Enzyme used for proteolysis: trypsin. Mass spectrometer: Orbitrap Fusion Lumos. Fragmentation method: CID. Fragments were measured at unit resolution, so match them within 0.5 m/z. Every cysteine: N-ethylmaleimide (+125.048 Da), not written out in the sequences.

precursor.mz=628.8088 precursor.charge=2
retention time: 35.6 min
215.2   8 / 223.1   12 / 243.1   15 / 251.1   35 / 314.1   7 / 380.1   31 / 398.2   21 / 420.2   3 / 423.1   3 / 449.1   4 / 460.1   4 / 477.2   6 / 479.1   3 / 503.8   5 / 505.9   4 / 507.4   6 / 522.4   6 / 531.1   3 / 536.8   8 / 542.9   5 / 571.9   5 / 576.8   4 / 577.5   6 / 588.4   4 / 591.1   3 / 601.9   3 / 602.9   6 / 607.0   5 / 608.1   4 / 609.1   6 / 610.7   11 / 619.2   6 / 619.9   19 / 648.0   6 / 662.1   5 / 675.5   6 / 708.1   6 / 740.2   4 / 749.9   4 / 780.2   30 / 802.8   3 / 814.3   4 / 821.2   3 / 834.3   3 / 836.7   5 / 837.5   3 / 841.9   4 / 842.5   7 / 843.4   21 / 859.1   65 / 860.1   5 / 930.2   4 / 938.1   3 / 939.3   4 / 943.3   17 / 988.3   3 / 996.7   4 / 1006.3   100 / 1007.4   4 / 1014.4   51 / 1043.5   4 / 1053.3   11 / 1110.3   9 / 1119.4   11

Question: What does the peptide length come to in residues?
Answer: The peptide has 11 residues.

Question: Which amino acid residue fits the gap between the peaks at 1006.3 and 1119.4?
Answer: That is a gap of 113.1, so it matches leucine or isoleucine (L/I) (residue mass 113.1).

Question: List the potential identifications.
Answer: HLFPNPMTDGK, probability 0.99

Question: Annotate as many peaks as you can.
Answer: 223.1 -> a_2, 251.1 -> b_2, 380.1 -> b_3-H2O, 398.2 -> b_3, 420.2 -> y_4, 477.2 -> b_4-H2O, 591.1 -> b_5-H2O, 609.1 -> b_5, 619.9 -> precursor-H2O++, 859.1 -> y_8, 860.1 -> y_8 M+1, 988.3 -> y_9-H2O, 1006.3 -> y_9, 1007.4 -> y_9 M+1, 1053.3 -> b_9, 1110.3 -> b_10, 1119.4 -> y_10

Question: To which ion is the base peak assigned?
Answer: The identity of the m/z 1006.3 peak is y_9: the last 9 residues (FPNPMTDGK), charge 1+.